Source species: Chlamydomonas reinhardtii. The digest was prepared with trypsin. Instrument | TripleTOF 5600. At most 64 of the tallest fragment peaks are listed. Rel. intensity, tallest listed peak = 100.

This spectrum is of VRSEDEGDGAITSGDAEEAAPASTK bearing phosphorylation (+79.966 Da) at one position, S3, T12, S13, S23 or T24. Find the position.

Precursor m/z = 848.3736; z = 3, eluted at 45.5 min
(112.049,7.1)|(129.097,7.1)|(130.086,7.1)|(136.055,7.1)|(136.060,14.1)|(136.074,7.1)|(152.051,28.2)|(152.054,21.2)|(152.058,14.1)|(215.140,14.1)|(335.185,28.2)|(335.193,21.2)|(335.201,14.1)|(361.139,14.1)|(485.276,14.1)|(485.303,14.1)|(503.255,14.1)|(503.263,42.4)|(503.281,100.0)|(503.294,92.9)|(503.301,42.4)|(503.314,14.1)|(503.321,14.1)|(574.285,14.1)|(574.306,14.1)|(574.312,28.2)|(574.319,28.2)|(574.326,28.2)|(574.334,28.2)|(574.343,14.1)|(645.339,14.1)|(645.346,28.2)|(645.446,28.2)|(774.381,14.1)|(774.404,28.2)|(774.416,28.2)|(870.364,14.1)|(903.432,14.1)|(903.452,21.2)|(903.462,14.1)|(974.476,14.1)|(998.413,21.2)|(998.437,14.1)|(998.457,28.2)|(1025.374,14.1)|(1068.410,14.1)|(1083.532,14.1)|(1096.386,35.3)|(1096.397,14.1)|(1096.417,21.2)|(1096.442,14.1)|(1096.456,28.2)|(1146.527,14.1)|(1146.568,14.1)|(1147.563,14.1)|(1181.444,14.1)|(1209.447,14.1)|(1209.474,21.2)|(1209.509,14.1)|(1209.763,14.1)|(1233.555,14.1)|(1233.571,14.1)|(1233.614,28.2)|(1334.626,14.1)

The site of modification is S3; the peptide is VRS(ph)EDEGDGAITSGDAEEAAPASTK. S3 accounts for b9 at 1025.374, b10 at 1096.397 and b11 at 1209.474, which T12 cannot do. The observation of b9 at 1025.374, b10 at 1096.397 and b11 at 1209.474 is consistent with S3 and inconsistent with S13. Putting the modification on S3 matches y5 at 503.281, y6 at 574.319 and y7 at 645.346; putting it on S23 does not.

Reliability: very high, 99%
Peak annotations:
- 503.28: y5
- 574.32: y6
- 645.35: y7
- 774.40: y8
- 335.19: y3
- 998.41: b10-H3PO4
- 1209.47: b11
- 485.28: y5-H2O
- 870.36: b8-H3PO4
- 903.43: y9
- 974.48: y10
- 1025.37: b9
- 1096.40: b10
- 1096.44: b22-NH3^2
- 1146.53: y12
- 1233.56: y13
- 1334.63: y14
- 130.09: y1-NH3